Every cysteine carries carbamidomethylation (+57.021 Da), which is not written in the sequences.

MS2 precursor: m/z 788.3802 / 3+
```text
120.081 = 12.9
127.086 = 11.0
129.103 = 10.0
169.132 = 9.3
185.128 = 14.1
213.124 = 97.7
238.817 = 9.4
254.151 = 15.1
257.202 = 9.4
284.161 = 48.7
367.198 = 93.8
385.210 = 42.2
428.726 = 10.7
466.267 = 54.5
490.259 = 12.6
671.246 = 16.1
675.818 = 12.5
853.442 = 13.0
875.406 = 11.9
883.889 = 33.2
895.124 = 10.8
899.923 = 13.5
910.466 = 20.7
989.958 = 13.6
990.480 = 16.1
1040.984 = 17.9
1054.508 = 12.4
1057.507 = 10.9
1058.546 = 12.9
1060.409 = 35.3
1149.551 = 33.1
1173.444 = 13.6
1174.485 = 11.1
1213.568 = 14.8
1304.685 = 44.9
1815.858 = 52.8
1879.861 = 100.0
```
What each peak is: 490.259 y5; 1213.568 y11; 675.818 y12(2+) +H; 883.889 y16(2+); 1879.861 y17 +I; 989.958 y18(2+) +V; 213.124 b2 +(ac)-GL; 284.161 b3 +A; 385.210 b4 +T; 129.103 y1-18; 1149.551 y11-64; 1815.858 y17-64; 367.198 b4-18; 466.267 b5-18; 185.128 a2; 120.081 F immonium
Peptide: (ac)-GLATVIESEAHFQTEM(ox)ANAGTK (0.90)
Molecular formula: C100H159N27O37S; Theoretical neutral mass: 2362.1111 Da; Mass error: +3.2 ppm; Source protein: Thioredoxin-like protein 1 (LOC113494522, A0A7E5VKA2); Protein positions: 2-23; Taxon: Trichoplusia ni; Neutral mass: 2362.119 Da; Order not fixed by the main ion series: G1-L2, E7-A10, F12-A17, N18-K22

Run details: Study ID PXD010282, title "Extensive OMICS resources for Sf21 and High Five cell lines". The study's record names Spodoptera frugiperda and Trichoplusia ni. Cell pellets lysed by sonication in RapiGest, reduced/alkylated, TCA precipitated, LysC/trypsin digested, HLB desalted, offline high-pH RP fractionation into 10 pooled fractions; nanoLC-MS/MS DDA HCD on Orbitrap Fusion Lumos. Experimental condition: strain: High Five; material: cells; extract: tryptic peptides, high pH reversed-phase prefractionated; method: MaxQuant Andromeda peak list, HCD FTMS. Digestion: trypsin. Fragments with a clear isotope pattern were recalculated as singly charged ions.